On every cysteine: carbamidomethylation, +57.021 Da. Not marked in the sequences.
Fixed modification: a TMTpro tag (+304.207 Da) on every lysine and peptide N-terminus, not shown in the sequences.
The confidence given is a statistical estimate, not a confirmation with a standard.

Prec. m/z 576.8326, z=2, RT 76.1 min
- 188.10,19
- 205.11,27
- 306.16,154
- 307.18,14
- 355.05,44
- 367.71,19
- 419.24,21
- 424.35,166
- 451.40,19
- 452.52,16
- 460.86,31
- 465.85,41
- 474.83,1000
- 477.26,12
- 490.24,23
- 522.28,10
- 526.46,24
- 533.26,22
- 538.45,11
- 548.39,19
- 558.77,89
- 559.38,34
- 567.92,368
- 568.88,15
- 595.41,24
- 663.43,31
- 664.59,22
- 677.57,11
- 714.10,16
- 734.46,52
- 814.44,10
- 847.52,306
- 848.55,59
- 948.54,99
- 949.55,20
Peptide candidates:
1. ATSVALTW, high
Precursor mass error: -0.4 ppm
Species: Homo sapiens
Measured neutral mass: 1151.651 Da
Cleavage: one end was not made by the enzyme
Order taken from the database: A1-V4
Fragment ions: 205.11 y1, 306.16 y2, 419.24 y3, 490.24 y4, 567.92 precursor-18^2+, 663.43 b4, 734.46 b5, 847.52 b6, 848.55 b6 iso1, 948.54 b7, 949.55 b7 iso1

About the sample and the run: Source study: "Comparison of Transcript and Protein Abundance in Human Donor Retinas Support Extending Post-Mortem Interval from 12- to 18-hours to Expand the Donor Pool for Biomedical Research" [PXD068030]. Sample: Homo sapiens. The sample: material: retina (macular punch inferior to fovea); mixed in multiplex: post-mortem interval 12 h and 18 h, 7 donors; fraction: high pH fraction 26% acetonitrile. The digesting enzyme was trypsin. Fragmentation by CID; spectra measured on Orbitrap Eclipse. Low-resolution MS/MS; allow 0.5 m/z on fragment masses.